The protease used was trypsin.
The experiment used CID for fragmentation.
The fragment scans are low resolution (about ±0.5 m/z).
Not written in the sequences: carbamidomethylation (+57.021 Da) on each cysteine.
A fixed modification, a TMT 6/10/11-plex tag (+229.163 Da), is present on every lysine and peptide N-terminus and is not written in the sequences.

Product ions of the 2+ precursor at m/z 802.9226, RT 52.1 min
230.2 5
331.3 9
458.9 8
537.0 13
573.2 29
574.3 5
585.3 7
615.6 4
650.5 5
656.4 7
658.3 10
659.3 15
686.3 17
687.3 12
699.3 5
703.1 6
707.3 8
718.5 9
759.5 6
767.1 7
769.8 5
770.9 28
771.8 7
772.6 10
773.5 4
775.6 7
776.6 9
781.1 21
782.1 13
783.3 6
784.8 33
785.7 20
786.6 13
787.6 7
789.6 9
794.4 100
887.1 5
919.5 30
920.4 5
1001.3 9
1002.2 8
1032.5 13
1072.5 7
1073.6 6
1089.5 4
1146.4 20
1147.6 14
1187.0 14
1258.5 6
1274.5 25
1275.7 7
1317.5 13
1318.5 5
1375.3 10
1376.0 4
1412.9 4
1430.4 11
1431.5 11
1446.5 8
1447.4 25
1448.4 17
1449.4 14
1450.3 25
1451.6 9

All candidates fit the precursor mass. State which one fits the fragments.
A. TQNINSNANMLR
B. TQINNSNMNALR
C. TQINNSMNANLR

A - TQNINSNANMLR. The b and y ion matches total 15 for A, 12 for B and 11 for C.

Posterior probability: 99%
Fragment assignments: 919.5 (y8), 1032.5 (y9), 1146.4 (y10), 1274.5 (y11), 331.3 (b1), 573.2 (b3), 686.3 (b4), 1001.3 (b7), 1072.5 (b8), 1317.5 (b10), 1430.4 (b11), 658.3 (a4), 574.3 (b3+i), 920.4 (y8+i), 1073.6 (b8+i), 1147.6 (y10+i), 1318.5 (b10+i), 1431.5 (b11+i)